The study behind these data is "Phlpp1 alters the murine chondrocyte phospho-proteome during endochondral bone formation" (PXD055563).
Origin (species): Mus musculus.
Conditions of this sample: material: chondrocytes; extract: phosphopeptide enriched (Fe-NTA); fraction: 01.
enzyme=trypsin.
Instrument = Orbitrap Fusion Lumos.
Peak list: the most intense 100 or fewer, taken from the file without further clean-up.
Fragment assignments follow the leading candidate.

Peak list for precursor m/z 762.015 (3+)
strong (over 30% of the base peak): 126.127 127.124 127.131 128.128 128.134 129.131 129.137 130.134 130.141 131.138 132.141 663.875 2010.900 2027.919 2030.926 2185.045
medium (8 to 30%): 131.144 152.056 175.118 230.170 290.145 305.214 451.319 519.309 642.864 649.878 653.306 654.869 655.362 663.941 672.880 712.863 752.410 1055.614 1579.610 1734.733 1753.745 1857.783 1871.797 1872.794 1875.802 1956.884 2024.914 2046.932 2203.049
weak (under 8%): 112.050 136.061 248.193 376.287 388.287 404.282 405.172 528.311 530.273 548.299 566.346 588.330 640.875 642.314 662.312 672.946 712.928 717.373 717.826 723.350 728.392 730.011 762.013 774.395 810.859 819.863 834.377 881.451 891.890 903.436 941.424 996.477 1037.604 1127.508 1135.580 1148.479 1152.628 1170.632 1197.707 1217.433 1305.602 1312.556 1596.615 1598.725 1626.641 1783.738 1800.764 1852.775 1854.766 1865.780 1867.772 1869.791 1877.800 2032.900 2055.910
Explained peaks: 451.32 [y1]; 566.35 [y2]; 752.41 [y4]; 881.45 [y5]; 996.48 [y6]; 642.31 [y8++]; 1598.73 [y11]; 404.28 [b1]; 519.31 [b2]; 834.38 [y12-H3PO4++]; 891.89 [y13-H3PO4++]; 588.33 [b3-H3PO4]; 717.37 [b4-H3PO4]; 774.40 [b5-H3PO4]; 903.44 [b6-H3PO4]; 530.27 [b7-H3PO4++]; 1305.60 [b9-H3PO4]; 653.31 [b9-H3PO4++]; 717.83 [b10-H3PO4++]; 810.86 [b12-H3PO4++]; 376.29 [a1]; 762.01 [prec+++]; 305.21 [cleaved tag]; 126.13 [reporter ion]; 127.12 [reporter ion]; 127.13 [reporter ion]; 128.13 [reporter ion]; 128.13 [reporter ion]; 129.13 [reporter ion]; 129.14 [reporter ion]; 130.13 [reporter ion]; 130.14 [reporter ion]; 131.14 [reporter ion]; 131.14 [reporter ion]; 132.14 [reporter ion]
Assignment: (tmtpro)-VDS(ph)EGERMDEGEDK(tmtpro)
ID confidence: high, 90%
Mods: a TMTpro tag on the N-terminus, phosphorylation on S3 and a TMTpro tag on K14
Intensity explained: 45%
Bond coverage: 9 of 13
From protein: R3H and coiled-coil domain-containing protein 1 (R3hcc1, Q8BSI6)
Location: 294-307
Species: Mus musculus
Residues whose order the peaks leave open: E4-E6, R7-M8, G11-E12